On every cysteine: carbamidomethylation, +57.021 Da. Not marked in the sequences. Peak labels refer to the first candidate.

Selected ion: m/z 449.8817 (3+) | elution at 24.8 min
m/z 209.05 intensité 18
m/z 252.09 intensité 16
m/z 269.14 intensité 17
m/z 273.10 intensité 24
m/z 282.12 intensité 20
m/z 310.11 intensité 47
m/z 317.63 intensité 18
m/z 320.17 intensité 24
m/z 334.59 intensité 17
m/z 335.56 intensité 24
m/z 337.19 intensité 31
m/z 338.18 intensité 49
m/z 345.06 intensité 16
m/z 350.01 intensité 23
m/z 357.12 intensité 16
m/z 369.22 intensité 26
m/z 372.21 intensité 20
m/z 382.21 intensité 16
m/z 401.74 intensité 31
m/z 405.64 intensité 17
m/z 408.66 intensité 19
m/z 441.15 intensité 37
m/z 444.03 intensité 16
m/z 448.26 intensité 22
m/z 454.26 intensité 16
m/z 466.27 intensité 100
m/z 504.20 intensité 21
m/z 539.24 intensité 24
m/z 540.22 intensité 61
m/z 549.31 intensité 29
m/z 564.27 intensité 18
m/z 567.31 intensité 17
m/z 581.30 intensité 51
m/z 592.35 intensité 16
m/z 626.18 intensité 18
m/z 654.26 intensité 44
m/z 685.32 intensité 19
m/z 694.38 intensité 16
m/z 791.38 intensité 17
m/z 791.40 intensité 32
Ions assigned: y2 (338.18), y3 (466.27), y4 (581.30), y5 (694.38), b3 (310.11), b4 (441.15), b5 (540.22), b6 (654.26), y2-H2O (320.17), y3-H2O (448.26), y4-NH3 (564.27), y6-NH3 (791.40), a3 (282.12)
First choice: DGHMVNLDKYR - 0.99
Modifications: none
Mass error: -12.5 ppm
Share of listed intensity explained: 49%
Bonds covered: 7 of 10
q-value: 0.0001
Precursor neutral mass: 1346.623 Da
Specificity: one end was not made by the enzyme
Residues whose order the peaks leave open: D1-H3, Y10-R11

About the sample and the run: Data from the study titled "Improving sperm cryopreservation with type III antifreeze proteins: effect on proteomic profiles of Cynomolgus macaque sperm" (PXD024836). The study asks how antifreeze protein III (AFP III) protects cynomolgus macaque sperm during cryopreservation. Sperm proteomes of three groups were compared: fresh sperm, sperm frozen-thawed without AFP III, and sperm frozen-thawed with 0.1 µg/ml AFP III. Sample details: organism: Macaca fascicularis; material: sperm. The enzyme used for digestion was trypsin. The instrument was timsTOF Pro.